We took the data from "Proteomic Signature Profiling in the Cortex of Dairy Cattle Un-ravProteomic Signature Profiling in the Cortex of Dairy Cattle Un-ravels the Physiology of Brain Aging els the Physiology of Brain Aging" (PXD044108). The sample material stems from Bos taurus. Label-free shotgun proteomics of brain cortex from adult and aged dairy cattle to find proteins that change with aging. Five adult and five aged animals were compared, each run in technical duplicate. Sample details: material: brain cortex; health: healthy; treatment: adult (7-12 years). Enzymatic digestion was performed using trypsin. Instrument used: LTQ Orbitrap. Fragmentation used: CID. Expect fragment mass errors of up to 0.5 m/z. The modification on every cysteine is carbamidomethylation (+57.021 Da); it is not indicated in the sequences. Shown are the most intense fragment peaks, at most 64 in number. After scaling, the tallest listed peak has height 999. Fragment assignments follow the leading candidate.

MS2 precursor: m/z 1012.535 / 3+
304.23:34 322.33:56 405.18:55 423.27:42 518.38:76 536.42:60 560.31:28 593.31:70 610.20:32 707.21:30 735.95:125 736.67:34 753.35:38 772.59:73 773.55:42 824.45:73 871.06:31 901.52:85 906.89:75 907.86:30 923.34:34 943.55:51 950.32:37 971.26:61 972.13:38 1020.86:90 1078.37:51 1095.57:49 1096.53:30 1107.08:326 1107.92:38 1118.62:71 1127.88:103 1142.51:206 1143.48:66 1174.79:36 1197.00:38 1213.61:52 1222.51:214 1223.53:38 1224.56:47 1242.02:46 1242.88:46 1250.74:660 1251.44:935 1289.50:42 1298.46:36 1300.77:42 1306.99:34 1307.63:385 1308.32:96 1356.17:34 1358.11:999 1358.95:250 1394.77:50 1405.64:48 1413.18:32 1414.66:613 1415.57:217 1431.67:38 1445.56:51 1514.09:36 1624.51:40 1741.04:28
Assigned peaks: b3-H2O (304.23); b3 (322.33); b4 (423.27); b5-H2O (518.38); b5 (536.42); y4 (560.31); b6 (593.31); y12(2+) (707.21); y6 (772.59); y6 M+1 (773.55); b8 (824.45); y15(2+) (871.06); y7 (901.52); y16(2+) (906.89); y17(2+) (971.26); y18(2+) (1020.86); y19(2+) (1078.37); b11 (1095.57); b11 M+1 (1096.53); y20(2+) (1107.08); y9 (1127.88); y21(2+) (1142.51); y22(2+) (1222.51); b12 (1224.56); y10 (1242.88); y23(2+) (1250.74); y24(2+) (1307.63); y25(2+) (1358.11); b14 (1394.77); y26(2+) (1414.66); b27(2+) (1445.56); y13 (1514.09); y15 (1741.04)
Hits:
1. AHITLGCAGDVEAVQTGIDLLEIVRQEK | high, 99%
Modified residues: only the fixed ones
Formula: C130H219N37O44S
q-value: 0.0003
Protein match: 2',3'-cyclic-nucleotide 3'-phosphodiesterase (CNP, P06623)
Organism: Bos taurus
Order taken from the database: A1-H2, G17-I18, I23-V24, R25-E27